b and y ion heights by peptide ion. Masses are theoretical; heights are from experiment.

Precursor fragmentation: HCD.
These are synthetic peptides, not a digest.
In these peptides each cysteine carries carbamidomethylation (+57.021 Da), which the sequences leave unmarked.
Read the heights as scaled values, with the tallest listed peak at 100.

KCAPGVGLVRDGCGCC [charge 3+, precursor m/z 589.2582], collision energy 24
179.05 77 y1
289.13 1 b2
307.16 1 b6^2+
335.67 3 b7^2+
339.08 13 y2
360.17 3 b3
392.21 5 b8^2+
396.10 11 y3
441.75 2 b9^2+
492.18 3 y8^2+
514.24 5 b5
519.80 21 b10^2+
548.72 2 y9^2+
556.13 4 y4
577.31 4 b11^2+
605.82 12 b12^2+
613.15 1 y5
613.31 6 b6
670.33 14 b7
685.84 32 b13^2+
703.80 2 y13^2+
714.35 37 b14^2+
728.18 6 y6
783.42 8 b8
794.36 100 b15^2+
884.28 11 y7
983.35 7 y8
1153.45 1 y10

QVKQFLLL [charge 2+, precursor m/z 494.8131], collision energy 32
132.10 56 y1
228.13 8 b2
242.65 9 b4^2+
245.19 52 y2
316.18 7 b5^2+
356.23 9 b3
484.29 34 b4
631.36 100 b5
633.40 8 y5
744.44 88 b6
857.52 22 b7

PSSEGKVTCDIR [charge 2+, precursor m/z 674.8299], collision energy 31
175.12 9 y1
185.09 8 b2
272.12 6 b3
288.20 100 y2
401.17 11 b4
403.23 2 y3
458.19 2 b5
474.75 6 y8^2+
539.27 2 y9^2+
563.26 6 y4
582.79 21 y10^2+
586.28 15 b6
626.30 28 y11^2+
664.31 30 y5
685.35 9 b7
763.38 34 y6
786.40 2 b8
891.47 8 y7
948.49 28 y8
1061.46 32 b10
1077.54 9 y9
1164.57 11 y10
1174.54 2 b11
1251.60 9 y11

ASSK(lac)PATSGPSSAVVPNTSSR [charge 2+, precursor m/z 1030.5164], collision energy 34
159.08 5 b2
175.12 22 y1
262.15 3 y2
349.18 4 y3
661.33 100 y6
760.39 22 y7
807.91 9 y17^2+
856.43 4 b18^2+
859.46 7 y8
930.50 11 y9
1017.53 6 y10
1201.62 22 y12
1258.64 26 y13
1345.67 25 y14
1446.72 12 y15
1517.76 5 y16
1614.81 42 y17

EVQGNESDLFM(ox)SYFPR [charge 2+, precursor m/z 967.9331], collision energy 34
175.12 54 y1
229.12 28 b2
272.17 100 y2
357.18 14 b3
419.24 61 y3
582.30 24 y4
669.34 60 y5
816.37 35 y6
963.44 53 y7
1076.52 29 y8
1191.55 27 y9
1278.58 52 y10
1407.62 22 y11
1521.67 12 y12
1578.69 35 y13

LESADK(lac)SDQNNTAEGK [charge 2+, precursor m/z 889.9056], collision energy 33
147.11 12 y1
204.13 57 y2
243.13 62 b2
330.17 24 b3
333.18 29 y3
401.20 2 b4
404.21 36 y4
505.26 26 y5
516.23 9 b5
619.30 22 y6
632.29 4 y11^2+
689.81 3 y12^2+
733.35 28 y7
768.84 1 y14^2+
803.38 2 b7
861.41 23 y8
976.43 43 y9
1046.46 18 b9
1063.47 100 y10
1160.51 2 b10
1263.58 30 y11
1378.61 30 y12
1449.65 11 y13
1536.68 18 y14
1665.72 2 y15

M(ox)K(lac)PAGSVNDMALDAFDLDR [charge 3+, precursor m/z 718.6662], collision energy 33
175.12 45 y1
287.14 3 b5^2+
290.15 6 y2
348.16 21 b2
380.19 5 b7^2+
403.23 32 y3
437.21 5 b8^2+
445.21 3 b3
494.72 38 b9^2+
516.25 12 b4
518.26 18 y4
518.26 18 y9^2+
560.24 3 b10^2+
573.27 14 b5
641.29 36 y11^2+
660.30 34 b6
665.33 39 y5
709.82 4 b13^2+
736.36 62 y6
759.37 19 b7
851.39 100 y7
873.41 6 b8
964.47 64 y8
988.44 50 b9
1035.51 52 y9
1166.55 9 y10
1190.52 6 b11
1281.58 6 y11

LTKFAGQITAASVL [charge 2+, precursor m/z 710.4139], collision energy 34
132.10 42 y1
215.14 41 b2
231.17 66 y2
318.20 14 y3
343.23 17 b3
373.71 25 b7^2+
389.24 7 y4
480.78 49 b9^2+
490.30 26 b4
516.30 24 b10^2+
551.82 6 b11^2+
561.34 37 b5
595.33 14 b12^2+
746.42 100 b7
859.50 65 b8
930.53 9 y10
960.55 56 b9
1031.59 28 b10
1102.63 14 b11
1189.66 28 b12